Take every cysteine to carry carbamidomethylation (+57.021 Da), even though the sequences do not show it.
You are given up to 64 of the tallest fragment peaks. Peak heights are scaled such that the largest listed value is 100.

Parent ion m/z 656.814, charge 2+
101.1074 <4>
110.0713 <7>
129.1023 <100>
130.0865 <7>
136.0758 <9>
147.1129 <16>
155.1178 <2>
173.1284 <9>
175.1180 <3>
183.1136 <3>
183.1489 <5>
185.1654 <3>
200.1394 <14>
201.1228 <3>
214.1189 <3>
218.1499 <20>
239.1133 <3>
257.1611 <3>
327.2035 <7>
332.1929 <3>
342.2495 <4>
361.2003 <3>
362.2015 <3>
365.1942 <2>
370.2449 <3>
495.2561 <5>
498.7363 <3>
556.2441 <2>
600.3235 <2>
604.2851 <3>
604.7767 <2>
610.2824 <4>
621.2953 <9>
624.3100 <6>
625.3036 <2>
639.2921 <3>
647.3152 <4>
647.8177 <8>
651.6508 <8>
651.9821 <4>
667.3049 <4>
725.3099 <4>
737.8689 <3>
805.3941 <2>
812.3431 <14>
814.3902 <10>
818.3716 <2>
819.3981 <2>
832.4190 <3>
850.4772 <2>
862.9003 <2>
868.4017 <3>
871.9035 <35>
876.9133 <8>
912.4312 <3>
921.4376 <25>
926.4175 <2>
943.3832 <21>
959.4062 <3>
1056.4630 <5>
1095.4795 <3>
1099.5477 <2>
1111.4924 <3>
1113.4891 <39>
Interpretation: AKGLMSDDYNAK
Estimated confidence: almost certain, 99%
Mods: none
Chemical formula: C55H89N15O20S
Cleavages seen: 11 of 11
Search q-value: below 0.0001
Stretches of unproven order: none
Peak assignments:
* 147.1129 = y1+
* 218.1499 = y2+
* 332.1929 = y3+
* 495.2561 = y4+
* 610.2824 = y5+
* 725.3099 = y6+
* 812.3431 = y7+
* 943.3832 = y8+
* 1056.4630 = y9+
* 1113.4891 = y10+
* 621.2953 = y11++
* 200.1394 = b2+
* 257.1611 = b3+
* 370.2449 = b4+
* 818.3716 = b8+
* 1095.4795 = b10+
* 129.1023 = y1-H2O+
* 130.0865 = y1-NH3+
* 201.1228 = y2-NH3+
* 183.1136 = b2-NH3+
* 342.2495 = a4+
* 101.1074 = immonium K
* 136.0758 = immonium Y

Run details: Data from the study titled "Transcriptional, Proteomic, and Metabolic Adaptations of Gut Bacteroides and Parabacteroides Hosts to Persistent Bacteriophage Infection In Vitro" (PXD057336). The protein sample was treated with trypsin for digestion. Mass spectrometer: Orbitrap Exploris 480. Fragmentation method: HCD.